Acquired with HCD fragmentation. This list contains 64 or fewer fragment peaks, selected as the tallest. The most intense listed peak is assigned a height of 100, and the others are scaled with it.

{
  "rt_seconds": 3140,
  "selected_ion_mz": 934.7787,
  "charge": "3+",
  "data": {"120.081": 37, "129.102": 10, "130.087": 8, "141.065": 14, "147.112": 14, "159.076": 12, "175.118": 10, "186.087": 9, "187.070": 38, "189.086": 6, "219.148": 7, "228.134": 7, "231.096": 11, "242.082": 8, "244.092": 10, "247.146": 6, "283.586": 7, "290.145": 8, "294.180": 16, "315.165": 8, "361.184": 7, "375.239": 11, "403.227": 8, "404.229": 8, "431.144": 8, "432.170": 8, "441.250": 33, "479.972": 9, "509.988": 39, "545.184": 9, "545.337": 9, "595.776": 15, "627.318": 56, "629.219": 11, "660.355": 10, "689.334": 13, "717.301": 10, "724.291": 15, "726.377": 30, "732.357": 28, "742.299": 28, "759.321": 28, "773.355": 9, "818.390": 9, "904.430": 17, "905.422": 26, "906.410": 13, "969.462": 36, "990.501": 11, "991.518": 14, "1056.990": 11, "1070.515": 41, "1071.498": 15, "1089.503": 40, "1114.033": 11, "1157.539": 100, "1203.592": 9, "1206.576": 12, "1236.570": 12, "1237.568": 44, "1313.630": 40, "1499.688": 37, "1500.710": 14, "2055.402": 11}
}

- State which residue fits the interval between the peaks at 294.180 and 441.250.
  The difference is 147.070, which corresponds to phenylalanine (F), residue mass 147.068.

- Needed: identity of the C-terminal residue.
  The residue is lysine (K).

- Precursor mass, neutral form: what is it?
  By the relation M = (m/z − 1.00728) × 3, M is 2801.314 Da.

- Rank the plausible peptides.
  - NSDNNTIFVQGLGEGVSTDQVGEFFK [secure, 99%]

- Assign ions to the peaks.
  120.081 is imm F | 129.102 is y1-H2O | 130.087 is y1-NH3 | 147.112 is y1 | 159.076 is internal-GE-CO | 186.087 is internal-QG | 187.070 is internal-GE | 189.086 is internal-ST | 228.134 is internal-VQ | 244.092 is internal-DQ | 294.180 is y2 | 431.144 is b4 | 432.170 is internal-STDQ | 441.250 is y3 | 627.318 is y5 | 629.219 is b6-NH3 | 726.377 is y6 | 742.299 is b7-NH3 | 759.321 is b7 | 969.462 is y8 | 1070.515 is y9 | 1157.539 is y10 | 1313.630 is y12 | 1499.688 is y14

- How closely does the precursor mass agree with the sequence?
  The computed m/z is 934.7787; the error is therefore -0.1 ppm.